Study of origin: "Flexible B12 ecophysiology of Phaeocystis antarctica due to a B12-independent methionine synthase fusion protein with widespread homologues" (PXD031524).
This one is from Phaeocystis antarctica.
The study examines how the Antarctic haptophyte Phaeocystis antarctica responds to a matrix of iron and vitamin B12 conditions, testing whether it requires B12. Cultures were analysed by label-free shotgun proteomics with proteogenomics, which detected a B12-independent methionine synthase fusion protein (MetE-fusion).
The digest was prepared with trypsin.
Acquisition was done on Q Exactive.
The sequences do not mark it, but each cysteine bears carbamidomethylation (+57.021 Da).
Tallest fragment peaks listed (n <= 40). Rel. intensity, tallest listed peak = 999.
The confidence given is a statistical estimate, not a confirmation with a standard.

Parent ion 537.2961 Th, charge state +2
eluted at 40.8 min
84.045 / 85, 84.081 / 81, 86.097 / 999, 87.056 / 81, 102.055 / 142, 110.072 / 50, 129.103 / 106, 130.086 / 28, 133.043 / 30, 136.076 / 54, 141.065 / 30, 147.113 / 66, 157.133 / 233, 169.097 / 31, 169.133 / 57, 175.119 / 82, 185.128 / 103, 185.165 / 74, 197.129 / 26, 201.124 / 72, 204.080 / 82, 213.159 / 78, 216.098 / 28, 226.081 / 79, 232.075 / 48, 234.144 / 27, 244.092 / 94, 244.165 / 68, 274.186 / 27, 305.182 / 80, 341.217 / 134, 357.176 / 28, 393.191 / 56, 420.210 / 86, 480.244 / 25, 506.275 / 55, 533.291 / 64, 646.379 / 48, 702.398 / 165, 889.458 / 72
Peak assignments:
147.11 → y1
234.14 → y2
305.18 → y3
420.21 → y4
533.29 → y5
646.38 → y6
889.46 → y8
185.13 → b2
129.10 → y1-H2O
130.09 → y1-NH3
157.13 → a2
216.10 → int(NE-CO)
226.08 → int(NE-H2O)
244.09 → int(NE)
357.18 → int(NEL)
84.05 → Imm-E-H2O
84.08 → Imm-K-NH3
86.10 → Imm-L/I
87.06 → Imm-N
102.06 → Imm-E
Suggested sequence: LANELIDASK (near certain, 99%)
Molecular formula: C46H80N12O17
Precursor mass error: +1.1 ppm
Share of listed intensity explained: 67%
Bonds covered: 7 of 9
Protein: Ribosomal protein S7 (rps7, G9FI85)
Neutral mass: 1072.578 Da
Stretches of unproven order: L1-A2, N3-E4